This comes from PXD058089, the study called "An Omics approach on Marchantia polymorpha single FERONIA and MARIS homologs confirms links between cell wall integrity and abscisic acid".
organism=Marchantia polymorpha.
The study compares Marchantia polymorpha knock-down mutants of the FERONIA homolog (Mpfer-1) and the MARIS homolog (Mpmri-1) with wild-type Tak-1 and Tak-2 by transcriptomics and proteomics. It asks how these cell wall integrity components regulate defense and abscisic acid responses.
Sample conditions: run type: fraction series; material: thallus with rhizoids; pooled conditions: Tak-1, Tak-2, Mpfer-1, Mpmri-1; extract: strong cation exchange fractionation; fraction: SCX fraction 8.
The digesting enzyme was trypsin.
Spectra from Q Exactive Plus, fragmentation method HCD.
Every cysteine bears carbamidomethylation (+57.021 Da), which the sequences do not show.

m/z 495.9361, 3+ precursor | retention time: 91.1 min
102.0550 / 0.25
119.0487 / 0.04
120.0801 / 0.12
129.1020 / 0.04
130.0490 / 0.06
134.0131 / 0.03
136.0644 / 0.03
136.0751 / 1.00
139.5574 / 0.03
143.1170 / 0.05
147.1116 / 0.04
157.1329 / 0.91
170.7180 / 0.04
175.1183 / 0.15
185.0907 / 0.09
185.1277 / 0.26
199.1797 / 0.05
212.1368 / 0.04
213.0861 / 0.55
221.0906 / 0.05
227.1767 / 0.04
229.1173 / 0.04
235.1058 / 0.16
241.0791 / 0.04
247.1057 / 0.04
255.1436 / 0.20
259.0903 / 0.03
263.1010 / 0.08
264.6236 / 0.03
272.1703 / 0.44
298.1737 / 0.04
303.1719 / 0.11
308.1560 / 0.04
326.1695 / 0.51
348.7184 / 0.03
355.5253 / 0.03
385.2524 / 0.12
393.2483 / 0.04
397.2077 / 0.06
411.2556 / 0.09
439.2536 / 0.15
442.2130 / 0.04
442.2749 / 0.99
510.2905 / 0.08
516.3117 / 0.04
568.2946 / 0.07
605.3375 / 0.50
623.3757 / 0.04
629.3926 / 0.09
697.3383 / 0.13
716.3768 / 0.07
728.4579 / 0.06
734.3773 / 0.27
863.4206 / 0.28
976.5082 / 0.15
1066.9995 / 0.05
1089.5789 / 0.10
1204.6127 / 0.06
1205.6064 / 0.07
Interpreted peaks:
y1 +R: 175.1183
y2 +P: 272.1703
y3 +L: 385.2524
y4 +G: 442.2749
y5 +Y: 605.3375
y5^2: 303.1719
y6 +E: 734.3773
y7 +E: 863.4206
y8 +L: 976.5082
y9 +L: 1089.5789
y10 +D: 1204.6127
b2 +AL: 185.1277
b4 +PD: 397.2077
b5 +L: 510.2905
b6 +L: 623.3757
y2-NH3: 255.1436
y6-H2O: 716.3768
a2: 157.1329
int PD-CO: 185.0907
int PD: 213.0861
int YG: 221.0906
int DL: 229.1173
int EE-H2O: 241.0791
int EE: 259.0903
int LPD: 326.1695
int LPDL: 439.2536
int PDLLE: 568.2946
int PDLLEE: 697.3383
imm E: 102.0550
imm Y: 136.0751
y10 isotope: 1205.6064
Sequence: ALPDLLEEYGLPR
Confidence: secure
Alternatives: n/a
Modifications: none
Matched intensity: 84%
Protein's organism: Marchantia polymorpha
Neutral mass: 1484.786 Da
Residues the ladder does not order: A1-L2